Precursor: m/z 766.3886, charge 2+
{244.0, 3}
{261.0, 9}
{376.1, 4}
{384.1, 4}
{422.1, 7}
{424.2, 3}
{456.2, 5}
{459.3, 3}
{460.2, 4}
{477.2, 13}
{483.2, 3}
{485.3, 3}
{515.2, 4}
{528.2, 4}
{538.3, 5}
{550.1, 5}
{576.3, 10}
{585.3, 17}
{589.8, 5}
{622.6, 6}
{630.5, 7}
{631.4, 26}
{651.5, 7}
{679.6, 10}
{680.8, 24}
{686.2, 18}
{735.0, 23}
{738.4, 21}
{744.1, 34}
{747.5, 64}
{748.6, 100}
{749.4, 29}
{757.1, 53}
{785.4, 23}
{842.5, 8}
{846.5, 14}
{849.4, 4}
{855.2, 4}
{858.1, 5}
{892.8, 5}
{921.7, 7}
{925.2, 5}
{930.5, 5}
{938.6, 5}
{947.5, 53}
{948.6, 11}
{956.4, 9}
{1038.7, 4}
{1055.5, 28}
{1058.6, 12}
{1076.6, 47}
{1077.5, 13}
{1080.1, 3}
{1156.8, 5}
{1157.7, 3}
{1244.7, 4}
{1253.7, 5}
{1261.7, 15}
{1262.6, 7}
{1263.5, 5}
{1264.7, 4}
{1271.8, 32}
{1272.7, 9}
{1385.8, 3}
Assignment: GNVK(+57.02)ETVGNVTDNK
How sure: probable
Other contenders: n/a
Mods: carbamidomethylation on K4; Elemental formula: C62H106N20O25; Calculated mass: 1530.7638 Da; Intensity explained: 63%; Bonds covered: 12 of 13; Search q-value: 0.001; Residues whose order the peaks leave open: G1-N2
Ions assigned: 261.0 (y2) | 376.1 (y3) | 456.2 (b4) | 459.3 (y4-H2O) | 460.2 (y4-NH3) | 477.2 (y4) | 576.3 (y5) | 585.3 (b5) | 631.4 (y11++) | 680.8 (y12++) | 686.2 (b6) | 747.5 (y7) | 757.1 (parent-H2O++) | 785.4 (b7) | 842.5 (b8) | 846.5 (y8) | 930.5 (y9-NH3) | 938.6 (b9-H2O) | 947.5 (y9) | 948.6 (y9 13C) | 1038.7 (b10-NH3) | 1055.5 (b10) | 1058.6 (y10-H2O) | 1076.6 (y10) | 1077.5 (y10 13C) | 1156.8 (b11) | 1157.7 (b11 13C) | 1244.7 (y11-NH3) | 1253.7 (b12-H2O) | 1261.7 (y11) | 1262.6 (y11 13C) | 1271.8 (b12) | 1272.7 (b12 13C) | 1385.8 (b13)

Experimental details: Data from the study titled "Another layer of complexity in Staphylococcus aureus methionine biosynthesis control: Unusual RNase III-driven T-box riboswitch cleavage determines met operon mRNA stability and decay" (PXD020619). The sample was obtained from Staphylococcus aureus subsp. aureus str. Newman. Proteolysis was carried out with trypsin. MS2 resolution: low (0.5 m/z tolerance).